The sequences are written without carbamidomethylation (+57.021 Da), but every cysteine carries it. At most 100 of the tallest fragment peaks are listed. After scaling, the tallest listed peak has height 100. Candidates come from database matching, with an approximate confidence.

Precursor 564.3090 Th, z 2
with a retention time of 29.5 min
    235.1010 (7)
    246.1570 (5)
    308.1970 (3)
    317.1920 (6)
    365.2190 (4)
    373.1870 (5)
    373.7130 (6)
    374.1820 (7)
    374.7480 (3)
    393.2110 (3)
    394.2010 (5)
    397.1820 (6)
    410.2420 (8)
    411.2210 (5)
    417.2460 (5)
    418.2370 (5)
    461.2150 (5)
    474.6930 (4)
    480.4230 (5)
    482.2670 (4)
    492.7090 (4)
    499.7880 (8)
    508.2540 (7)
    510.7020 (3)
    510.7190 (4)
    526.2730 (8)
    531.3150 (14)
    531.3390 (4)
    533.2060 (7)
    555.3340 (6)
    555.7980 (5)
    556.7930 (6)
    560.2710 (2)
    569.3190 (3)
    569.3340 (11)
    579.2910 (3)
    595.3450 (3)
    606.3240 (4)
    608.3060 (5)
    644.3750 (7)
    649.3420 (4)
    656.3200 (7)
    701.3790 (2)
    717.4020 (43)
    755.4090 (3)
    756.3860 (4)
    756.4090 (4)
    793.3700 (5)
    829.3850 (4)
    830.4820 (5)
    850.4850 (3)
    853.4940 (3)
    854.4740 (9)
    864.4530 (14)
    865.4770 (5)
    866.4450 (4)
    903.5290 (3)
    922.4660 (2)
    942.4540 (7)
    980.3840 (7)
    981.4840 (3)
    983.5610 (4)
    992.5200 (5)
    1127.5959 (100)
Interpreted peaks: 246.16 [y2], 317.19 [y3], 418.24 [y4], 531.32 [y5], 717.40 [y6], 830.48 [y7], 499.79 [y9++], 411.22 [b4], 393.21 [b4-H2O], 579.29 [b5-H2O], 864.45 [b8-H2O], 555.80 [precursor-NH3++]
Shortlist:
#1 EPAIWITAAR (secure, 99%)
Molecular formula: C52H82N14O14
Error: -8.9 ppm
Backbone bonds with an ion: 7 of 9
Measured neutral mass: 1126.603 Da

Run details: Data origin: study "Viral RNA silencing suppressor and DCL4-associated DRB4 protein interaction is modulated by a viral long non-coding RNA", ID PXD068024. The sample was taken from Nicotiana benthamiana. The study searches for host protein partners of the beet necrotic yellow vein virus silencing suppressor p14 in Nicotiana benthamiana leaves. Partners were captured by anti-Flag immunoprecipitation of transiently expressed Flag-p14 (against untagged p14) and by TurboID proximity labelling of TurboID-EYFP-p14 (against TurboID-EYFP), three biological replicates per construct, followed by LC-MS/MS. Agroinfiltrated leaves; biotin 200 µM for 6 h; RIPA lysis, desalting, streptavidin bead enrichment, on-bead trypsin digestion; nanoElute 2 with timsTOF Pro 2, DDA. Anti-Flag immunoprecipitation runs on Q Exactive Plus. Sample conditions: material: leaf; treatment: TurboID-EYFP-p14 (bait); extract: streptavidin enrichment of biotinylated proteins; dose: 200 µM biotin; time: 40 h post-infiltration plus 6 h biotin; method: timsTOF Pro 2, DDA. Protein digestion was performed with trypsin.